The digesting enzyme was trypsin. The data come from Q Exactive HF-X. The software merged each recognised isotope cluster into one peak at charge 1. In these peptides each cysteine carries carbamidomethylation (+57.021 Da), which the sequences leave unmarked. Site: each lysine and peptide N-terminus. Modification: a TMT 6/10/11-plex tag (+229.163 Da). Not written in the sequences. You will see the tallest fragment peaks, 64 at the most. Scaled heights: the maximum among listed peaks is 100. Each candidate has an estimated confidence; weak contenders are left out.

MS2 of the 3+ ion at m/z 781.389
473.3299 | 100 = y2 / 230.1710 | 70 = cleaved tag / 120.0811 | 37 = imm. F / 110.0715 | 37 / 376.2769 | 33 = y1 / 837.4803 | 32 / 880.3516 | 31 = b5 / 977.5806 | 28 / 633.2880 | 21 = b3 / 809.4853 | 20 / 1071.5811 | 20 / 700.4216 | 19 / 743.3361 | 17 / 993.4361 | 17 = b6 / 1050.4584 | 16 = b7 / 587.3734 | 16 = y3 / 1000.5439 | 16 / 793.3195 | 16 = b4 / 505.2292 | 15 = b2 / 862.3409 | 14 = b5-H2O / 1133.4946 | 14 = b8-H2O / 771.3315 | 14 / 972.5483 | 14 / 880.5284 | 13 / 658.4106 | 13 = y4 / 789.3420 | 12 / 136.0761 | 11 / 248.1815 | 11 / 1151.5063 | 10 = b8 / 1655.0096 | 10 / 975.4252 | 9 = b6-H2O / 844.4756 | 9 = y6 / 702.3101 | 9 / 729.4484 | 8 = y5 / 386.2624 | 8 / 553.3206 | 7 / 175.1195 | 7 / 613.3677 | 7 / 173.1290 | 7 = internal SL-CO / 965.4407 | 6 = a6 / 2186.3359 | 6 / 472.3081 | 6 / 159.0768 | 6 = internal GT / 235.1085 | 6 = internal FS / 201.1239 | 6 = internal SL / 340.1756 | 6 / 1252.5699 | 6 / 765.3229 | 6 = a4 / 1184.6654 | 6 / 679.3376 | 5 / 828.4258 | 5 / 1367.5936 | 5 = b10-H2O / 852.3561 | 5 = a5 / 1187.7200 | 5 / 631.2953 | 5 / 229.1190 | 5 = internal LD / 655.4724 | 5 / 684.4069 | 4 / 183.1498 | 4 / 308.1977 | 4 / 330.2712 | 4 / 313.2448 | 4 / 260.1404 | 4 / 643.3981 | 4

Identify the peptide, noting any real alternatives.
CDQCSLGTFSLDAANPK
ID confidence: 99%
Could also be: -

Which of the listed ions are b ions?
b2, b3, b4, b5, b6, b7 and b8.